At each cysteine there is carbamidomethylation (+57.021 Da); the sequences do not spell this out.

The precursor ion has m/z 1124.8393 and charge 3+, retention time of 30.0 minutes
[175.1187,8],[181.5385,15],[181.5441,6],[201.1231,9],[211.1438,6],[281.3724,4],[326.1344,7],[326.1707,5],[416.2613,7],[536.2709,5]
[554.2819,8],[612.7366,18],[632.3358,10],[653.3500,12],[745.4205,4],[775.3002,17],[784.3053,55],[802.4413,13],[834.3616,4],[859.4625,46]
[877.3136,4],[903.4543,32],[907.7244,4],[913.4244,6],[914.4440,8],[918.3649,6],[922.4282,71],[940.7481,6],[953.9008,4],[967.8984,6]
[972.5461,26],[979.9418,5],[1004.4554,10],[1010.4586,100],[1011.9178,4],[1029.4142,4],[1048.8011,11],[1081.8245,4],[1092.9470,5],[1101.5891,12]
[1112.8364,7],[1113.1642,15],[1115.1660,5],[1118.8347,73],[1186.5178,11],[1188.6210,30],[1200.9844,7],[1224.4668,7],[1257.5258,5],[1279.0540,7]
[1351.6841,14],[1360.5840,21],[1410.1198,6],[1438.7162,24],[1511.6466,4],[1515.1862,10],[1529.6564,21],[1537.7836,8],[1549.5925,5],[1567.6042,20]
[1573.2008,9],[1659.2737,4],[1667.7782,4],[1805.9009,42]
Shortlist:
1) EVDPLVYNMSHEDPGNVSYSEIGGLSEQIR with a calcium ion in place of two protons (+37.947 Da) (unlocalised) (prob. 0.90)
From protein: 26S proteasome regulatory subunit 10B (PSMC6, P62333)
Organism: Homo sapiens
Neutral mass: 3371.496 Da
Fragment annotation: 175.1187 y1, 416.2613 y3, 632.3358 y5, 745.4205 y6, 802.4413 y7, 859.4625 y8, 972.5461 y9, 1101.5891 y10, 1188.6210 y11, 1351.6841 y12, 1438.7162 y13, 1537.7836 y14, 1805.9009 y17, 903.4543 y17²⁺, 979.9418 y18²⁺, 1279.0540 y23²⁺, 1360.5840 y24²⁺, 1410.1198 y25²⁺, 1515.1862 y27²⁺, 1010.4586 y27³⁺, 1048.8011 y28³⁺, 1081.8245 y29³⁺, 554.2819 b5, 653.3500 b6, 1567.6042 b13, 784.3053 b13²⁺, 918.3649 b16²⁺, 967.8984 b17²⁺, 1092.9470 b19²⁺, 1200.9844 b21²⁺, 1257.5258 b22²⁺, 326.1344 b3-H2O, 536.2709 b5-H2O, 913.4244 b8-NH3, 1549.5925 b13-H2O, 775.3002 b13-H2O²⁺, 201.1231 a2, 1118.8347 precursor-H2O³⁺, 211.1438 internal-PL, 326.1707 internal-DPL

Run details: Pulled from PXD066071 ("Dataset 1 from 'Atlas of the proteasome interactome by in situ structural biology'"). Sample source (organism): Homo sapiens. The sample: treatment: in situ SDA crosslinking with UV; fraction: SEC fraction 5. The protease used was trypsin. What were the spectra measured on? Orbitrap Eclipse.